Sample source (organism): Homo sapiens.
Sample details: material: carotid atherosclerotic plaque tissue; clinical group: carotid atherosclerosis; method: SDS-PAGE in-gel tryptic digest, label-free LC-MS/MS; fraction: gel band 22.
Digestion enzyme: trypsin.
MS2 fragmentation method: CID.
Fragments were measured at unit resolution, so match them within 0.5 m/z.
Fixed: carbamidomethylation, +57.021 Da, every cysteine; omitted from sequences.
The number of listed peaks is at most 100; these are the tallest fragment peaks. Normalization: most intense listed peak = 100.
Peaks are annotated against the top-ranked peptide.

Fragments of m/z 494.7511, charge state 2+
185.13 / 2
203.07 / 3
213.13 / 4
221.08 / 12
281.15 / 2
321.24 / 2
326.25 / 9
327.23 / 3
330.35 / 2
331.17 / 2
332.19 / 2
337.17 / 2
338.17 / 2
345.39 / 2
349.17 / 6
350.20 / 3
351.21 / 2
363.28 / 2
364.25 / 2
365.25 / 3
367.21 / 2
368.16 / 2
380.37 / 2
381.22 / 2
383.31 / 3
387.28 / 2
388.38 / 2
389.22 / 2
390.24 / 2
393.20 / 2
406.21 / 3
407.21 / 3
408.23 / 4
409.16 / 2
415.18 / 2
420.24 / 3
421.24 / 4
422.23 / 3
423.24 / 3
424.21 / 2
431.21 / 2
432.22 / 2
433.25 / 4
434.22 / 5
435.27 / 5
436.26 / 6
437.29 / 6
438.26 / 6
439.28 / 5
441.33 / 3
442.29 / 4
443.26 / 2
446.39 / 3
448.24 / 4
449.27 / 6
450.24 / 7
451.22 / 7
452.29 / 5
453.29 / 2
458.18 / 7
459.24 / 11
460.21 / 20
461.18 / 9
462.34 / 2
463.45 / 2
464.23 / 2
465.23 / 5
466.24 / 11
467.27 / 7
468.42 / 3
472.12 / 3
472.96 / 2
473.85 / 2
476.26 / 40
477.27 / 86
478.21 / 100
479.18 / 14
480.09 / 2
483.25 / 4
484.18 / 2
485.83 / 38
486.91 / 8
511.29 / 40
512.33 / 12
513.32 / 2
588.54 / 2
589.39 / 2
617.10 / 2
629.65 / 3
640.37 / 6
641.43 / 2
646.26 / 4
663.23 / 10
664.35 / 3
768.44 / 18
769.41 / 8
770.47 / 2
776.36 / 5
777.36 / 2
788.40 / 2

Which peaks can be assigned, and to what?
y2 +DS 221.08; y3 +Q 349.17; y4 +E 478.21; y6 +GQ 663.23; y7 +L 776.36; b2 +IV 213.13; b3 +L 326.25; b4 +G 383.31; b5 +Q 511.29; b6 +E 640.37; b7 +Q 768.44; y2-H2O 203.07; y4-H2O 460.21; y6-NH3 646.26; b4-H2O 365.25; precursor-H2O++ 485.83; y4 isotope 479.18; b5 isotope 512.33; b6 isotope 641.43; y6 isotope 664.35; b7 isotope 769.41; y7 isotope 777.36

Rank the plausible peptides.
IVLGQEQDS (strong); or LVLGQEQDS (very weak)
Mass alone cannot separate the I and L versions.

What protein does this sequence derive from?
Serum amyloid P-component (APCS, P02743), residues 150 to 158; it is shared, with other genes numbering 1.

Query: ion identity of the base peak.
The peak at m/z 478.21 is assigned to y4, which represents the last 4 residues (EQDS), charge 1+.